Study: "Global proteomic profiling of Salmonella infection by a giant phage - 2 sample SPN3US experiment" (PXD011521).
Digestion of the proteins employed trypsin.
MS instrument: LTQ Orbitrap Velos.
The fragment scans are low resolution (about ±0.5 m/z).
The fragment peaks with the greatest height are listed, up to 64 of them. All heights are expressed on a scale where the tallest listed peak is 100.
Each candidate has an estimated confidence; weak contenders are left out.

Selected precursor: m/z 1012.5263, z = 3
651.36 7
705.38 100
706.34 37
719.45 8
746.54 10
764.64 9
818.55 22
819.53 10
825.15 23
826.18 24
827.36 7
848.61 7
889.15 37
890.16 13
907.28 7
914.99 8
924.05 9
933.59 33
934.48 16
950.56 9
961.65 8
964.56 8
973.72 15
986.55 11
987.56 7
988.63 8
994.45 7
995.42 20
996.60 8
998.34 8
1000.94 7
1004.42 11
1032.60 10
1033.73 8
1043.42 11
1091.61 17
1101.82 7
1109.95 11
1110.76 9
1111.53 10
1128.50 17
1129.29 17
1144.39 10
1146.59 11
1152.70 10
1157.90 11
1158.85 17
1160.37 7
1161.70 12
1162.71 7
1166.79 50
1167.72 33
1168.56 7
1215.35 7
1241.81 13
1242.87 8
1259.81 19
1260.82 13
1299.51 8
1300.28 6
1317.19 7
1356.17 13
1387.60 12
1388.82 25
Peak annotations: y7 = 719.45; y8 +Q[Deamidated] = 848.61; y9 +I = 961.65; y10 +A = 1032.60; y11 +E = 1161.70; y16²⁺ = 825.15; y17²⁺ +K = 889.15; y24²⁺ = 1299.51; y25²⁺ +L = 1356.17; b10 = 1146.59; b11 +I = 1259.81; b6-NH3 = 651.36; y23²⁺ or b11-H2O = 1241.81; y10+i = 1033.73; y11+i = 1162.71
Putative IDs:
  VLLLDNLSDYIKP[Oxidation]GMSVEAIQ[Deamidated]GIIASMK	leaning, 75%
  VLLLDNLSDYIKPGM[Oxidation]SVEAIQ[Deamidated]GIIASMK	doubtful, 25%
These differ only in where the modification sits.
Measured neutral mass: 3034.557 Da